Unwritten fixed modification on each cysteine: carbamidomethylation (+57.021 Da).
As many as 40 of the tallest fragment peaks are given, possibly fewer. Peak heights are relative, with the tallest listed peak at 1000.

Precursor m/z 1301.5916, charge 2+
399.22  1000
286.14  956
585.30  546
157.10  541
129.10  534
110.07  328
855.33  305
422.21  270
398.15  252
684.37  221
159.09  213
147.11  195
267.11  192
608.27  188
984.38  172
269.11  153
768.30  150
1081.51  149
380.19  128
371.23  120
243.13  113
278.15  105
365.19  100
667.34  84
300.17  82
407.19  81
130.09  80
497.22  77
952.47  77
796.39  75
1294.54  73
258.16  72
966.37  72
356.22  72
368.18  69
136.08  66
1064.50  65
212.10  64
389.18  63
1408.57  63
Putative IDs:
1) [Carbamyl]-IEIWVMHEIGGPNVESCGEGSMK - high
Measured neutral mass: 2601.169 Da
Marked peaks: [(147.11, "y1"), (278.15, "y2"), (365.19, "y3"), (422.21, "y4"), (608.27, "y6"), (768.30, "y7"), (855.33, "y8"), (984.38, "y9"), (1294.54, "y12"), (1408.57, "y14"), (157.10, "b1"), (286.14, "b2"), (399.22, "b3"), (585.30, "b4"), (684.37, "b5"), (952.47, "b7"), (1081.51, "b8"), (130.09, "y1-NH3"), (966.37, "y9-H2O"), (129.10, "a1"), (371.23, "a3"), (212.10, "int(PN)"), (243.13, "int(EI)"), (267.11, "int(HE)"), (269.11, "int(MH)"), (300.17, "int(IW)"), (368.18, "int(VMH)"), (380.19, "int(HEI)"), (398.15, "int(MHE)"), (497.22, "int(VMHE)"), (110.07, "imm(H)"), (159.09, "imm(W)")]

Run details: Species sampled: Homo sapiens. The sample: clinical group: histologically normal; time: adult; material: monocytes; extract: basic reversed-phase peptide fractionation; method: basic reversed-phase fractionation, LTQ Orbitrap Velos; fraction: 21. Protein digestion was performed with trypsin. Precursor fragmentation: HCD.